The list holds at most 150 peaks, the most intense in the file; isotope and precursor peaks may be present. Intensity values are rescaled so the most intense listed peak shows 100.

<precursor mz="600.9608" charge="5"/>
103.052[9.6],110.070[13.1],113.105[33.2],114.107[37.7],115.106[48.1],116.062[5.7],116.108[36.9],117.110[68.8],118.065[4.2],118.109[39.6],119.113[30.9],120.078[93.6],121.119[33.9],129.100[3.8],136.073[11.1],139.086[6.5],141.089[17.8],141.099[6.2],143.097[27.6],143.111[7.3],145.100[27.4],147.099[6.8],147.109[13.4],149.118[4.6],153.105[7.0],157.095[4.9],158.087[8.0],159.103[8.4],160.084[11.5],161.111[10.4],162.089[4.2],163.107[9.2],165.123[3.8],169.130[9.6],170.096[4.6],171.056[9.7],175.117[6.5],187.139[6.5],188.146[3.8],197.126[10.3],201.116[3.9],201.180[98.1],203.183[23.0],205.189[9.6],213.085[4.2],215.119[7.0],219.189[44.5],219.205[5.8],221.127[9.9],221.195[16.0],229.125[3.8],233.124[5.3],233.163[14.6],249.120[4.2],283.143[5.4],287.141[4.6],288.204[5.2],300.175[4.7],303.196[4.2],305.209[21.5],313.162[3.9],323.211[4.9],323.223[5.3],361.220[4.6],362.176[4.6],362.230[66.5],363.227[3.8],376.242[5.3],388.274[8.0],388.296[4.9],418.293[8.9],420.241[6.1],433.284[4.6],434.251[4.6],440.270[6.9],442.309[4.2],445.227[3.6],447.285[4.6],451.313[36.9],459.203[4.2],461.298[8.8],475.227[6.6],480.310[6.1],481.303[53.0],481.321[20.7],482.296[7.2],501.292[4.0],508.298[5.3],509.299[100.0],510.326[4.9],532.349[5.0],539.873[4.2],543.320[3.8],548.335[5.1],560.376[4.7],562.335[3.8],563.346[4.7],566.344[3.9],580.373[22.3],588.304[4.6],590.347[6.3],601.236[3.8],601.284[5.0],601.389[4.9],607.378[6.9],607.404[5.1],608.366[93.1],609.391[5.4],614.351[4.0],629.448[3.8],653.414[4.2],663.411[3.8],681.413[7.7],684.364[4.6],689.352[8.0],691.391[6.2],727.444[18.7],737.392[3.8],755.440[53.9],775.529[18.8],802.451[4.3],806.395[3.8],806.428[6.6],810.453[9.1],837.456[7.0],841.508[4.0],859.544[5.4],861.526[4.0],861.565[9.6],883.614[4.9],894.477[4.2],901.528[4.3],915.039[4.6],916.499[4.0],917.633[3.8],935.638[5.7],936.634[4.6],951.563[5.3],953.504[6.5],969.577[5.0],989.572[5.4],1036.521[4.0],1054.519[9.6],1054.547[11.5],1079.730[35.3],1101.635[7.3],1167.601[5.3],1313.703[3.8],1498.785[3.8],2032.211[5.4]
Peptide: (itraq8)-GFVFITFK(itraq8)EEDPVK(itraq8)K(itraq8) (99%)
Calculated monoisotopic mass: 2999.7771 Da; Intensity explained: 45%; Cleavages seen: 8 of 14; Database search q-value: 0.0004; Protein: Heterogeneous nuclear ribonucleoprotein A/B (Hnrnpab, Q99020); Location: 201-215; Taxon: Mus musculus; Observed mass: 2999.768 Da
What each peak is: b2 = 509.299; b3 = 608.366; reporter ion = 117.110; b1 = 362.230; b4 = 755.440; a2 = 481.303; reporter ion = 115.106; reporter ion = 118.109; reporter ion = 114.107; y1 = 451.313; reporter ion = 116.108; y4 = 1079.730; reporter ion = 121.119; reporter ion = 113.105; reporter ion = 119.113; a3 = 580.373; intact tag = 305.209; a4 = 727.444; b3-H2O = 590.347; int K(itraq8)EE = 691.391; y9 = 2032.211; b6-H2O = 951.563; b6 = 969.577; y2 = 883.614; y2^2+ = 442.309

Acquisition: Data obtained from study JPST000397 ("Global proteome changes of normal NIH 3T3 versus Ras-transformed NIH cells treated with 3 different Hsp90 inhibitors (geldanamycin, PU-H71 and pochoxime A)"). The origin of the sample is Mus musculus. Experimental condition: material: cultured fibroblast cells; time: 24 h treatment; medium: DMEM with 10% fetal bovine serum; mixed in run: normal NIH-3T3 and Ras-transformed NIH-3T3 cells treated with vehicle (DMSO), geldanamycin, PU-H71 or pochoxime A. Digestion protease: trypsin. The peptides were measured on TripleTOF 5600.